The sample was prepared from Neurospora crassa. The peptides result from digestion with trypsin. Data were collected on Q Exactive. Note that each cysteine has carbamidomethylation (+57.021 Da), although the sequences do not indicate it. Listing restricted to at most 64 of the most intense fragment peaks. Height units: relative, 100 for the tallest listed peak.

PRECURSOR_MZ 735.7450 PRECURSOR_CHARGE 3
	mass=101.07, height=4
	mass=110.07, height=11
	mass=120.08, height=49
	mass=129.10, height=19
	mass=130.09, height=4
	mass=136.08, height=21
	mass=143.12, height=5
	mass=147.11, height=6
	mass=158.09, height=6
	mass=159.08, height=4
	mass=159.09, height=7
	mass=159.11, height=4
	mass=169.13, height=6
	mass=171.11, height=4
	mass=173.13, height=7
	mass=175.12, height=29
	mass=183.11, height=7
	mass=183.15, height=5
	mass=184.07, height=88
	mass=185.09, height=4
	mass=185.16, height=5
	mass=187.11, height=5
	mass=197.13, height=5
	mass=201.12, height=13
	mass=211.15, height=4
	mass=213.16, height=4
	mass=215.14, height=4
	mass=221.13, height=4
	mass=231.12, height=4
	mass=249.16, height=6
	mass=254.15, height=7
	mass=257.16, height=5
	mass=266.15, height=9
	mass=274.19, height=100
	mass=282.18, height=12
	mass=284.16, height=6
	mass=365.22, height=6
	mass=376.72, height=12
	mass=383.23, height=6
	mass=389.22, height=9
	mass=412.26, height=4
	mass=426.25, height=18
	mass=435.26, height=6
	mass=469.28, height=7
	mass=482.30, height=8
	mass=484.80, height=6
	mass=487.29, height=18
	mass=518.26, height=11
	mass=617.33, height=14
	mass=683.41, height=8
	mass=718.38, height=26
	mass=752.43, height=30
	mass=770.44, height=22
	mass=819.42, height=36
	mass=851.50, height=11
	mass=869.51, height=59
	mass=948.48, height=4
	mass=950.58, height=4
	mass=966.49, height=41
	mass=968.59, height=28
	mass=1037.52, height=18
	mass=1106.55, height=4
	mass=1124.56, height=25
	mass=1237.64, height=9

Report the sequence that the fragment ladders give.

Taking the precursor at m/z 735.7450 with its charge of 3+, we get a neutral mass of 2204.213 Da.

The y series goes from the C-terminus, and its starting value is water plus a proton (19.018):
y1 175.12: +156.10 = R
y2 274.19: +99.07 = V
y3 389.22: +115.03 = D
y4 518.26: +129.04 = E
y5 617.33: +99.07 = V
y6 718.38: +101.05 = T
y7 819.42: +101.04 = T
y8 966.49: +147.07 = F
y9 1037.52: +71.03 = A
y10 1124.56: +87.04 = S
y11 1237.64: +113.08 = L/I
From: last y ion; to: whole peptide (MH+); difference: 967.58 = a stretch of undetermined residues

Reading the b ions from the N-terminus, with a proton (1.007) as the start:
b ion 487.29: +486.28 = a stretch of undetermined residues
b ion 683.41: +196.12 = a mass that would fit P + V
b ion 770.44: +87.03 = S
b ion 869.51: +99.07 = V
b ion 968.59: +99.08 = V

Reading, N- to C-terminus: [486.28][196.12]SVVLSAFTTVEDVR (unresolved stretches are given as masses). I and L are not distinguished.

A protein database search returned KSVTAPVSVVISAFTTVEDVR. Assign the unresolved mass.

KSVTA accounts for the 486.28 gap (calc. 486.280).
PV accounts for the 196.12 gap (calc. 196.121).
Whole peptide: calculated 2204.205 Da, measured 2204.213.

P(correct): 99%
Annotation: 175.12 is y1, 274.19 is y2, 389.22 is y3, 518.26 is y4, 617.33 is y5, 718.38 is y6, 819.42 is y7, 966.49 is y8, 1037.52 is y9, 1124.56 is y10, 1237.64 is y11, 487.29 is b5, 683.41 is b7, 770.44 is b8, 869.51 is b9, 435.26 is b9++, 968.59 is b10, 484.80 is b10++, 158.09 is y1-NH3, 257.16 is y2-NH3, 948.48 is y8-H2O, 1106.55 is y10-H2O, 469.28 is b5-H2O, 284.16 is b6-NH3++, 752.43 is b8-H2O, 376.72 is b8-H2O++, 851.50 is b9-H2O, 426.25 is b9-H2O++, 950.58 is b10-H2O, 159.08 is int SA, 159.11 is int SV-CO, 169.13 is int PV-CO, 173.13 is int VT-CO, 183.11 is int VT-H2O, 185.16 is int VI-CO, 187.11 is int SV, 197.13 is int PV, 201.12 is int VT, 213.16 is int VI, 383.23 is int PVSV, 482.30 is int PVSVV, 120.08 is Imm-F